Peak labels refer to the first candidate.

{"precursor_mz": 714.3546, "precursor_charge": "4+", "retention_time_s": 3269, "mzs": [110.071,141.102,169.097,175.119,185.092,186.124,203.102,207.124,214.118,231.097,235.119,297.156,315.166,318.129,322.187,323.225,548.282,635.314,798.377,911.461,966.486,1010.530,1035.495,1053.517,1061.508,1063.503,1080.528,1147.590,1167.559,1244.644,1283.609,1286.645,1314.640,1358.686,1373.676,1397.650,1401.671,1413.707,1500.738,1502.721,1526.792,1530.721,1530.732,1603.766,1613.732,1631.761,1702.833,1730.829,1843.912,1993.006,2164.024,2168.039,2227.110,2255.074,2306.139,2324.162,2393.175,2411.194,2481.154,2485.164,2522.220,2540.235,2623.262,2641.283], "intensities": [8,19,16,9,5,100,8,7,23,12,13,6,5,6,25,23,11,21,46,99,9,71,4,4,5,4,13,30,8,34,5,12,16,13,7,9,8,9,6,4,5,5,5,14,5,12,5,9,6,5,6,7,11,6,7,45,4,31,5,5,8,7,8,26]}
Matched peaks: 110.071 -> imm. H; 175.119 -> y1; 318.129 -> int(TES); 322.187 -> y2; 548.282 -> y4; 635.314 -> y5; 798.377 -> y6; 911.461 -> y7; 1010.530 -> y8; 1147.590 -> y9; 1244.644 -> y10; 1358.686 -> y11; 1530.732 -> y13
Peptide call: (tmtpro)-NVTESPSFSAGDNPHVLYSPEFR (99%)
Modified residues: a TMTpro tag on the N-terminus | Mass error: -0.0 ppm | Precursor neutral mass: 2853.389 Da

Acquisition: The sample derives from Rattus norvegicus. Sample conditions: material: hippocampus; time: young adult (8 weeks old at start); tmt mix: ethanol gavage and water gavage rats; fraction: 19. Digestion enzyme: trypsin. Acquisition was done on Q Exactive HF.